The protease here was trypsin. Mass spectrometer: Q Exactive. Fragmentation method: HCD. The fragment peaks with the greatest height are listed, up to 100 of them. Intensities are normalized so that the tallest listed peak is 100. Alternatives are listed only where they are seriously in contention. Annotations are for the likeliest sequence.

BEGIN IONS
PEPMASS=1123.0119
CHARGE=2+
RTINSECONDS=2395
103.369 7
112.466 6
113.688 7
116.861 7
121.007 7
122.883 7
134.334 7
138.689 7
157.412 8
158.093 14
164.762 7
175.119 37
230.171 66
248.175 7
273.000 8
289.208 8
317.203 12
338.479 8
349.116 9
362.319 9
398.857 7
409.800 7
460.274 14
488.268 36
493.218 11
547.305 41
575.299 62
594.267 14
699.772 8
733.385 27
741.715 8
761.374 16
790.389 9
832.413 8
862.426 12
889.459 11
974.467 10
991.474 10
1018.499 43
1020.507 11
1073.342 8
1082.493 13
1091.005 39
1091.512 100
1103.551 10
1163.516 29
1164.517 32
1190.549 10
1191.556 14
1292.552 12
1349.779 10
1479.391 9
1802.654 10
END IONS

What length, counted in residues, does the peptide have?
18 residues.

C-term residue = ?
Arginine, written R.

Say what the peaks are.
1091.512 is precursor-CH4SO^2 isotope, 230.171 is tag ion, 575.299 is b(4), 1018.499 is y(9)-CH4SO, 547.305 is a(4), 1091.005 is precursor-CH4SO^2, 175.119 is y(1), 488.268 is b(3), 1164.517 is b(9) isotope, 1163.516 is b(9), 733.385 is a(5), 761.374 is b(5), 460.274 is a(3), 594.267 is y(5), 1191.556 is y(11)-CH4SO isotope, 158.093 is y(1)-NH3, 1082.493 is y(9), 317.203 is b(1), 1292.552 is b(10), 862.426 is b(6), 493.218 is y(4), 889.459 is y(8)-CH4SO, 1190.549 is y(11)-CH4SO, 991.474 is b(7), 790.389 is y(7)-CH4SO, 349.116 is TC[+57.0215]S internal, 289.208 is a(1)

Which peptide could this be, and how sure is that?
{"[+229.1629]-SGNSWTEGDEVM[+15.9949]LTC[+57.0215]SAR": "99%"}

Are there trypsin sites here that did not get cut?
It has none.

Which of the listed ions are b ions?
b1, b3, b4, b5, b6, b7, b9 and b10.

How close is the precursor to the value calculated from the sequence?
Calculated m/z: 1123.0068; error: +4.6 ppm.